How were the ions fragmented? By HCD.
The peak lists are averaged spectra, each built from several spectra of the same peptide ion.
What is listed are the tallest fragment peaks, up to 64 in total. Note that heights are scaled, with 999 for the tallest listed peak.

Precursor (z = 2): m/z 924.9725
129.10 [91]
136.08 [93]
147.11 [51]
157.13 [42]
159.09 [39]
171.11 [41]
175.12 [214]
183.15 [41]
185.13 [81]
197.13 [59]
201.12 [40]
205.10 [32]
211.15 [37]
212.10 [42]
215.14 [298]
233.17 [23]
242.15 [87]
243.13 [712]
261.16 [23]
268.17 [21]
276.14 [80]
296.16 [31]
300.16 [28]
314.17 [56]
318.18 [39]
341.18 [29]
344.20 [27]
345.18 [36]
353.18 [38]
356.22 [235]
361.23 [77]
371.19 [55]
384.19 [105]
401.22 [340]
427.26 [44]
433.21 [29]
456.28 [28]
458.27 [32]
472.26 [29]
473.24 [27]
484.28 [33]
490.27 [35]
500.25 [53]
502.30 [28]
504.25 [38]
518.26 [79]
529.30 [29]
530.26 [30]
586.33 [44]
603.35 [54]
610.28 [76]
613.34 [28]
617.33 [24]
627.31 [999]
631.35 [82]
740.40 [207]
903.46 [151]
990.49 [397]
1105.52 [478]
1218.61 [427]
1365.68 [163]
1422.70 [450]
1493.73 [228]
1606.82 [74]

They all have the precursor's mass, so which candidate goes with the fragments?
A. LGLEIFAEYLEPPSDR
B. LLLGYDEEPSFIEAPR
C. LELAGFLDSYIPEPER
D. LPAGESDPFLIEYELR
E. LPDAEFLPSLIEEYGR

Candidate C.

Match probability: 99%
Peak annotations:
175.12  y1
401.22  y3
530.26  y4
627.31  y5
740.40  y6
903.46  y7
990.49  y8
1105.52  y9
1218.61  y10
1365.68  y11
1422.70  y12
1493.73  y13
1606.82  y14
243.13  b2
356.22  b3
427.26  b4
484.28  b5
631.35  b6
384.19  y3-17
610.28  y5-17
613.34  b6-18
215.14  a2
456.28  a5
603.35  a6
157.13  internal LA-28
183.15  internal IP-28
185.13  internal LA
205.10  internal GF
211.15  internal IP
233.17  internal FL-28
242.15  internal LAG
261.16  internal FL
276.14  internal AGF
296.16  internal ELA-18
314.17  internal ELA
318.18  internal GFL
371.19  internal ELAG
433.21  internal GFLD
136.08  imm. Y